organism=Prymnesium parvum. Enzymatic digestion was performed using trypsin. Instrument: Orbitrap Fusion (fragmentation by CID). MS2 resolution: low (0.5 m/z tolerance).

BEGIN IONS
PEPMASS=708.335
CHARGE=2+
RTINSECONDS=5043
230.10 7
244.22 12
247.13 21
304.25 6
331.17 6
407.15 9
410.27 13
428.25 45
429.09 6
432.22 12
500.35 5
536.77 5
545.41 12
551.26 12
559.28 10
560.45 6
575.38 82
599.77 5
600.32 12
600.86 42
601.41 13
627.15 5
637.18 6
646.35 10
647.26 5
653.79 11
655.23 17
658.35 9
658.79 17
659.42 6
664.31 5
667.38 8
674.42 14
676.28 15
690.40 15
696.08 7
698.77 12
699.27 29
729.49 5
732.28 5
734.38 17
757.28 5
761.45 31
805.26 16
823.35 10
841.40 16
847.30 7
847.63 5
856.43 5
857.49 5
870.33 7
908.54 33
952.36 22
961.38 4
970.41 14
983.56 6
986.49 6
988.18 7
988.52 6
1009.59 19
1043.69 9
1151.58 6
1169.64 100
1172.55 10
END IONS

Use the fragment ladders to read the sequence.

Precursor m/z = 708.335, charge = 2+, neutral mass = 1414.655 Da.

In the y series, reading runs from the C-terminus and begins at water plus a proton (19.018):
y2 244.22: +225.20 = a gap that could be K/Q + P
y3 331.17: +86.95 = S
y4 428.25: +97.08 = P
y5 575.38: +147.13 = F
y6 674.42: +99.04 = V
y7 761.45: +87.03 = S
y8 908.54: +147.09 = F
y9 1009.59: +101.05 = T
y10 1169.64: +160.05 = C(+57.02)
What is left from the last y ion to MH+: 246.02 = a gap that could be D + M, or F + V, or M(+15.99) + V

Reading the b ions from the N-terminus, with a proton (1.007) as the start:
b2 247.13: +246.12 = a gap that could be D + M, or F + V, or M(+15.99) + V
b3 407.15: +160.02 = C(+57.02)
b5 655.23: +248.08 = a gap that could be F + T, or M(+15.99) + T
b ion 841.40: +186.17 = a gap that could be W, or A + D, or E + G, or S + V
b ion 988.52: +147.12 = F
b ion 1172.55: +184.03 = a gap that could be A + L/I, or P + S
The gap from the last b ion to the whole peptide (MH+, less water) is 225.10, which corresponds to a gap that could be K/Q + P

These steps get as far as [246.12]C[+57.0215]TFSVFPS[225.20], leaving the gaps open.

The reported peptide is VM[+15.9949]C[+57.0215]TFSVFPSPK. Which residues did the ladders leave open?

246.12 Da is VM[+15.9949], whose residues add up to 246.104.
225.20 Da is PK, whose residues add up to 225.148.
Total: 1414.662 Da calculated, 1414.655 Da from the precursor.

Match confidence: near certain, 99%
Interpreted peaks: 244.22: y2; 331.17: y3; 428.25: y4; 575.38: y5; 674.42: y6; 761.45: y7; 908.54: y8; 1009.59: y9; 1169.64: y10; 658.79: y11++; 247.13: b2; 407.15: b3; 655.23: b5; 841.40: b7; 988.52: b8; 1172.55: b10; 410.27: y4-H2O; 1151.58: y10-H2O; 230.10: b2-NH3; 637.18: b5-H2O; 823.35: b7-H2O; 970.41: b8-H2O; 699.27: prec-H2O++; 429.09: y4 iso1